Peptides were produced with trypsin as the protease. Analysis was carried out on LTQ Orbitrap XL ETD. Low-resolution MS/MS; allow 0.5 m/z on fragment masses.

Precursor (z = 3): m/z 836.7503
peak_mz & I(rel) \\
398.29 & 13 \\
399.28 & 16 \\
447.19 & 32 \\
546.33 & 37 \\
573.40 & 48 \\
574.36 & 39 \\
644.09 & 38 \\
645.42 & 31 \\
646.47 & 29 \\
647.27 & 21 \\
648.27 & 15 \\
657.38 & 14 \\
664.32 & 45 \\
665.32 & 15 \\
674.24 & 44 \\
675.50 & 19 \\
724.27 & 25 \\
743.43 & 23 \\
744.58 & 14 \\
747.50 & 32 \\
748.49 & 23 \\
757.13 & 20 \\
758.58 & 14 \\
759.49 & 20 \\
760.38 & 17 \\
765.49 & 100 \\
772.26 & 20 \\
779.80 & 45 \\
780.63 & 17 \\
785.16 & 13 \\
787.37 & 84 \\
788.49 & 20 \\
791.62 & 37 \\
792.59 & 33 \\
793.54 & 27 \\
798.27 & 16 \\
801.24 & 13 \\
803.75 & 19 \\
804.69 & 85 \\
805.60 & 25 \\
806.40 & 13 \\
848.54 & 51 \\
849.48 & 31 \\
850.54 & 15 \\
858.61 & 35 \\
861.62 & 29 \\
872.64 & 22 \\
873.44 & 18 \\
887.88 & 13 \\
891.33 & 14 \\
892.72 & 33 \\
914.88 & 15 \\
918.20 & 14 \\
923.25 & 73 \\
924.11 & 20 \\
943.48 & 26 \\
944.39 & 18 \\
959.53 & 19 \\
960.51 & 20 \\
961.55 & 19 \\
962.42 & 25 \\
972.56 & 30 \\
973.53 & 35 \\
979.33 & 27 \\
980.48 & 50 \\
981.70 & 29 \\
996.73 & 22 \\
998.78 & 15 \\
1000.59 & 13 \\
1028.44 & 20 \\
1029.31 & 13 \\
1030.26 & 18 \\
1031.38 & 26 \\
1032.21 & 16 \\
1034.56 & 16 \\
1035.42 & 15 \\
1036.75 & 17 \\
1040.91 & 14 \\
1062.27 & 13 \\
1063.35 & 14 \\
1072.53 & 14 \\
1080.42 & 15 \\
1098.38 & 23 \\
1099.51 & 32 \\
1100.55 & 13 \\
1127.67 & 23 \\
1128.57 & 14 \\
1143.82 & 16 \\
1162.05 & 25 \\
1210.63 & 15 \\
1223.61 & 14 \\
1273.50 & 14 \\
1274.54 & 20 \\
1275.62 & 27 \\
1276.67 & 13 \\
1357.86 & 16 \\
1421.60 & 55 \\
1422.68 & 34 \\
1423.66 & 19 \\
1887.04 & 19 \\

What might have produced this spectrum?
SVYSNITTINEQWNALQVNEGK
Conf.: 99%
Could also be: none

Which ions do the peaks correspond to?
447.19	y4+
546.33	y5+
644.09	y11++
657.38	y6-NH3+
664.32	b6+
665.32	b6+ 13C
674.24	y6+
765.49	y13++ or b7+
787.37	y7+
788.49	y7+ 13C
858.61	y8+
861.62	b15++
872.64	y15++
918.20	b16++
923.25	y16++
962.42	b9-NH3+
972.56	y9+
979.33	b9+ or y17++
1031.38	b18++
1036.75	y18++
1080.42	y19++
1162.05	y20++

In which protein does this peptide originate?
Aconitate hydratase (TCDM_02343, V5B6G9), residues 615 to 636.

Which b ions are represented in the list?
b6, b15, b16 and b18.

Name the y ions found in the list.
y4, y5, y6, y7, y8, y9, y11, y15, y16, y18, y19 and y20.

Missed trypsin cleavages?
It has none.